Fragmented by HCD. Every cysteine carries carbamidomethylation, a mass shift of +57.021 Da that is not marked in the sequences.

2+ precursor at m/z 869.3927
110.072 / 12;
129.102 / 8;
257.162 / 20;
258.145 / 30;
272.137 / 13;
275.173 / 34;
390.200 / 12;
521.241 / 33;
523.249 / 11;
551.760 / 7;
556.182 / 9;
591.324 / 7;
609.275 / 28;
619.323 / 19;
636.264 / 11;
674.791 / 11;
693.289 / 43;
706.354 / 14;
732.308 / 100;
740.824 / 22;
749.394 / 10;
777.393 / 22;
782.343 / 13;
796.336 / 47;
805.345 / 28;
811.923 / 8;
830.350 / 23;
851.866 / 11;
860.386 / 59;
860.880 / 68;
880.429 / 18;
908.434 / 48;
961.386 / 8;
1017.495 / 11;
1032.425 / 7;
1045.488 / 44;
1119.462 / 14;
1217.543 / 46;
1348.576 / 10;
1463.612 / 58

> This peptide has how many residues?
A total of 15 residues.

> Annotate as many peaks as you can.
275.173: y2; 390.200: y3; 521.241: y4; 636.264: y5; 693.289: y6; 830.350: y7; 961.386: y8; 1032.425: y9; 1119.462: y10; 272.137: b2; 619.323: b5; 706.354: b6; 777.393: b7; 908.434: b8; 1045.488: b9; 523.249: b9++; 551.760: b10++; 1217.543: b11; 609.275: b11++; 1348.576: b12; 674.791: b12++; 1463.612: b13; 732.308: b13++; 796.336: b14++; 129.102: y1-H2O; 257.162: y2-H2O; 258.145: y2-NH3; 782.343: y14-H2O++; 591.324: a5; 749.394: a7; 1017.495: a9; 860.386: prec-H2O++; 860.880: prec-NH3++; 110.072: imm H

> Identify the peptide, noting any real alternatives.
1. RDFTVSAMHGDMDQK - 0.99

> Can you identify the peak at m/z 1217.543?
The ion b11 accounts for m/z 1217.543: the first 11 residues (RDFTVSAMHGD), charge 1+.